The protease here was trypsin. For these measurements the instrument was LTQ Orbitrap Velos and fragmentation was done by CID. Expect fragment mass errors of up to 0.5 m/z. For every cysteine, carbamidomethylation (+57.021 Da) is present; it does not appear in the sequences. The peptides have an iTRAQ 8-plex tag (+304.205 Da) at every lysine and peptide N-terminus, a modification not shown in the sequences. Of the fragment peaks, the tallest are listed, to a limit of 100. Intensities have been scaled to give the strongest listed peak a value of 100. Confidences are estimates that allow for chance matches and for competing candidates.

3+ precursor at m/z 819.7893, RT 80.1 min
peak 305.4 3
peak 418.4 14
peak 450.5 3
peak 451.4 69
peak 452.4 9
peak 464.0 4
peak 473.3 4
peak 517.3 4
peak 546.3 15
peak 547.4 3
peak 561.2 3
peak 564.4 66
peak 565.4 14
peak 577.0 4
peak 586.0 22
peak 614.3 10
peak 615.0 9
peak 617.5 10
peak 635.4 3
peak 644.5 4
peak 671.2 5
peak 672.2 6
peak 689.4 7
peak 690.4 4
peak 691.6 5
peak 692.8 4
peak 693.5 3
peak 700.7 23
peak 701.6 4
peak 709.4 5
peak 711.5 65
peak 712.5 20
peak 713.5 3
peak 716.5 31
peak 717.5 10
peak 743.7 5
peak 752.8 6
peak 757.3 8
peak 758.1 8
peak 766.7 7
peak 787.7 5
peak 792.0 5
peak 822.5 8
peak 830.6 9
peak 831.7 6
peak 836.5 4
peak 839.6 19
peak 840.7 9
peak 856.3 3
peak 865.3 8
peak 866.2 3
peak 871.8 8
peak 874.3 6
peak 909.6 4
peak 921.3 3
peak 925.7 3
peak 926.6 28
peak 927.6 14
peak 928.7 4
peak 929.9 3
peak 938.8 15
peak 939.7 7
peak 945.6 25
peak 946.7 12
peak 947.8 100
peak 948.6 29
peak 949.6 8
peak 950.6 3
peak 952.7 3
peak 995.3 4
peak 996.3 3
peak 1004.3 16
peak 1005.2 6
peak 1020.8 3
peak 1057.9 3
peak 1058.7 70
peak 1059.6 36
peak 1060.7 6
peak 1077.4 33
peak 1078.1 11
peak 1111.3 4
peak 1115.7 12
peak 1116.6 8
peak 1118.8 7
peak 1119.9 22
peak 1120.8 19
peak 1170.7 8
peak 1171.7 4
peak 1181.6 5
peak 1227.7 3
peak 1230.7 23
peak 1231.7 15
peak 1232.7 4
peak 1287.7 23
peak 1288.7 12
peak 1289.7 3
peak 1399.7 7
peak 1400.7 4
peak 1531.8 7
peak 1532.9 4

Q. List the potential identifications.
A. IQAVNDIGDGPFSQFIK [0.99]

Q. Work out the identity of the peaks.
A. 451.4 y1; 564.4 y2; 711.5 y3; 839.6 y4; 926.6 y5; 1170.7 y7; 586.0 y7^2; 1227.7 y8; 614.3 y8^2; 672.2 y9^2; 700.7 y10^2; 1020.8 y16^2; 418.4 b1; 546.3 b2; 617.5 b3; 716.5 b4; 830.6 b5; 945.6 b6; 1058.7 b7; 1115.7 b8; 1230.7 b9; 1287.7 b10; 644.5 b10^2; 1531.8 b12; 947.8 b15^2; 1004.3 b16^2; 822.5 y4-NH3; 909.6 y5-NH3; 938.8 b15-H2O^2; 757.3 y11^2 or b12-H2O^2; 452.4 y1 iso1; 565.4 y2 iso1; 712.5 y3 iso1; 717.5 b4 iso1; 831.7 b5 iso1; 840.7 y4 iso1; 927.6 y5 iso1; 946.7 b6 iso1; 1059.6 b7 iso1; 1116.6 b8 iso1; 1171.7 y7 iso1; 1231.7 b9 iso1; 1288.7 b10 iso1; 1532.9 b12 iso1

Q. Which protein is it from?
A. Fibronectin type III domain containing 3B (Fndc3b, A0ABK0LL52, Rattus norvegicus), residues 938 to 954 (not unique: other genes encoding it, 1).

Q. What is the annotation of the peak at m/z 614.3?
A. It is y8^2 at m/z 614.3: the last 8 residues (GPFSQFIK), charge 2+.

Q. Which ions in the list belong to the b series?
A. b1, b2, b3, b4, b5, b6, b7, b8, b9, b10, b12, b15 and b16.